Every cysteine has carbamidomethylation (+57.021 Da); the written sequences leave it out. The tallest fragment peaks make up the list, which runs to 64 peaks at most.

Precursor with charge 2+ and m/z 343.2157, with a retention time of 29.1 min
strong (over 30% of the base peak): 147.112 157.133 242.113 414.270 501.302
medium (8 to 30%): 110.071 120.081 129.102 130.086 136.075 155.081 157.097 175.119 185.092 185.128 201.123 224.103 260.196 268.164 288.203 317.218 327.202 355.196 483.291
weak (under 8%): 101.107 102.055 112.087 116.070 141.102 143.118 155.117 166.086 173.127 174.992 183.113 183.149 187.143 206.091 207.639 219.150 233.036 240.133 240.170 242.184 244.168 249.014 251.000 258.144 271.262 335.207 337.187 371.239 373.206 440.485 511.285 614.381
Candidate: ALSPGLK
Chance of being right: 99%
Formula: C31H56N8O9 | Theoretical neutral mass: 684.4170 Da | Matched intensity: 79% | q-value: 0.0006 | Order taken from the database: none
Marked peaks: {"y1": 147.112, "y2": 260.196, "y3": 317.218, "y4": 414.270, "y4++": 207.639, "y5": 501.302, "y6": 614.381, "b2": 185.128, "y1-H2O": 129.102, "y1-NH3": 130.086, "y2-H2O": 242.184, "y5-H2O": 483.291, "a2": 157.133, "a3": 244.168, "internal-PG": 155.081, "internal-SP-CO": 157.097, "internal-LS-CO": 173.127, "internal-LS-H2O": 183.113, "internal-SP": 185.092, "internal-LS": 201.123, "internal-SPG-H2O": 224.103, "internal-SPG": 242.113, "internal-PGL": 268.164, "internal-LSPG": 355.196, "imm(K)": 101.107}

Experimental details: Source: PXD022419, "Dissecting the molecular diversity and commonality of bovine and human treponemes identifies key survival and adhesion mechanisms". The sample: material: cell pellet. The sample was digested using trypsin. The instrument was Q Exactive.